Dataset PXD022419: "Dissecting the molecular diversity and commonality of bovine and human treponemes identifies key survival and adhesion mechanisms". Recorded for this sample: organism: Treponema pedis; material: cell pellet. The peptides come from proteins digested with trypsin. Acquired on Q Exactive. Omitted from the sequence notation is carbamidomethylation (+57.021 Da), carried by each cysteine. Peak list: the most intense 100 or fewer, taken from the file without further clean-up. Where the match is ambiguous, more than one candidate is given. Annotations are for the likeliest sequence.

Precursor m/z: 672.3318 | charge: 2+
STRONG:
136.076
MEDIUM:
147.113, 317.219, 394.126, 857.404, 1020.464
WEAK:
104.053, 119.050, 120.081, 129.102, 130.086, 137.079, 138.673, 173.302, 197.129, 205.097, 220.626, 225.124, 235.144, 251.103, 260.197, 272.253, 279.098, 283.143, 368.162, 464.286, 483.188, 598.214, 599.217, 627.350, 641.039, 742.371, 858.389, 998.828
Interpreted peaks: 147.11 is y1 +K, 260.20 is y2 +I, 317.22 is y3 +G, 464.29 is y4 +F, 627.35 is y5 +Y, 742.37 is y6 +D, 857.40 is y7 +D, 1020.46 is y8 +Y, 225.12 is b2 +(-17.03)-QI, 129.10 is y1-H2O, 130.09 is y1-NH3, 197.13 is a2, 205.10 is internal-FG, 251.10 is internal-YD-CO, 279.10 is internal-YD, 368.16 is internal-YFG, 394.13 is internal-YDD, 483.19 is internal-DYFG, 120.08 is imm(F), 136.08 is imm(Y), 137.08 is imm(Y)+i
What it could be:
- (-17.03)-QIVYDDYFGIK - confident, 99%
Molecular formula: C65H90N12O19 | Share of listed intensity explained: 86% | Order not fixed by the main ion series: Q1-I2